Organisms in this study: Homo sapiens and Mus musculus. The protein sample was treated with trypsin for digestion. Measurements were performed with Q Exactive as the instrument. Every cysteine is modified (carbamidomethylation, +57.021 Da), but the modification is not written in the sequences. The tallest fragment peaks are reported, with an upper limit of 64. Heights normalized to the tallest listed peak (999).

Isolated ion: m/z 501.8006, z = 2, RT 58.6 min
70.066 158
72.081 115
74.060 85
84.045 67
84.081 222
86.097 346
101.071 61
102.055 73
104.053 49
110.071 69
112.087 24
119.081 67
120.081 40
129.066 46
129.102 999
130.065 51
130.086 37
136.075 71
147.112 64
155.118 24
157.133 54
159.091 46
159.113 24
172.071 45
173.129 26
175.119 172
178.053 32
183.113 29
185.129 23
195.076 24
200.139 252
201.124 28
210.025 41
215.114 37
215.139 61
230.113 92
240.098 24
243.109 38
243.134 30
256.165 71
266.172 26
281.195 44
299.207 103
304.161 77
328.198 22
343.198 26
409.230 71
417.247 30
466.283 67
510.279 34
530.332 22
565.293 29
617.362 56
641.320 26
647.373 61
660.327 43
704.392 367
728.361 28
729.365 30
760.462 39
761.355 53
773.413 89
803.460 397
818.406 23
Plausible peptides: {"AKVSSLIER": "secure"}
Modifications: none
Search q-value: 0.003
Protein match: Protein disulfide-isomerase A5 (PDIA5, Q14554)
Residues: 24-32
Species: Homo sapiens
Peptide ends: one end was not made by the enzyme
What each peak is: 803.460 y7 | 704.392 y6 | 86.097 imm. L/I | 200.139 b2 | 84.081 imm. K-NH3 | 175.119 y1 | 72.081 imm. V | 299.207 b3 | 304.161 y2 | 102.055 imm. E | 84.045 imm. E-H2O | 466.283 y8(2+) | 617.362 y5 | 281.195 b3-H2O | 417.247 y3 | 183.113 b2-NH3 | 112.087 imm. R-NH3 | 530.332 y4